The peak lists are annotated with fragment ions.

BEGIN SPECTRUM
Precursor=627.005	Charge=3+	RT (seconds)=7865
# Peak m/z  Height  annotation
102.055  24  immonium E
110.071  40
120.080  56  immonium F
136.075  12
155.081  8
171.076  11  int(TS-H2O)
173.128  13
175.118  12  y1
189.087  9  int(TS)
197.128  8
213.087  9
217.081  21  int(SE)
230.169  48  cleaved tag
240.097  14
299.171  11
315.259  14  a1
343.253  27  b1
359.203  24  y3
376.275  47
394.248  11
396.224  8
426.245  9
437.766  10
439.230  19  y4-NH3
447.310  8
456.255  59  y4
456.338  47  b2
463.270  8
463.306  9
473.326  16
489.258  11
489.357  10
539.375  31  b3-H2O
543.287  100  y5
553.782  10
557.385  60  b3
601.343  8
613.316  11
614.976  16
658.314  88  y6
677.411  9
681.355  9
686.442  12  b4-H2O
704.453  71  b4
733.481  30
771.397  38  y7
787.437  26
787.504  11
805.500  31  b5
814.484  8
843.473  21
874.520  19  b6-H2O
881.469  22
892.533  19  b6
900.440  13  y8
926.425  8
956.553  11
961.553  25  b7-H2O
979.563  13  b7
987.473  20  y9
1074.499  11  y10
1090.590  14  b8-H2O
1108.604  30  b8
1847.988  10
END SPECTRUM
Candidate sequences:
1. (+229.16)-LLTFTSSELDSPPSR | 99%
Theoretical neutral mass: 1877.9937 Da
Protein: Transmembrane protein 192 (TMEM192, A0ABI7X4A6)
Stretches of unproven order: P13-S14

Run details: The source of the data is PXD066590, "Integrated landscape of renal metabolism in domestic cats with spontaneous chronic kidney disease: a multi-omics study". This one is from Felis catus. Sample details: material: kidney cortex. The digesting enzyme was trypsin. Instrument used: Orbitrap Fusion Lumos.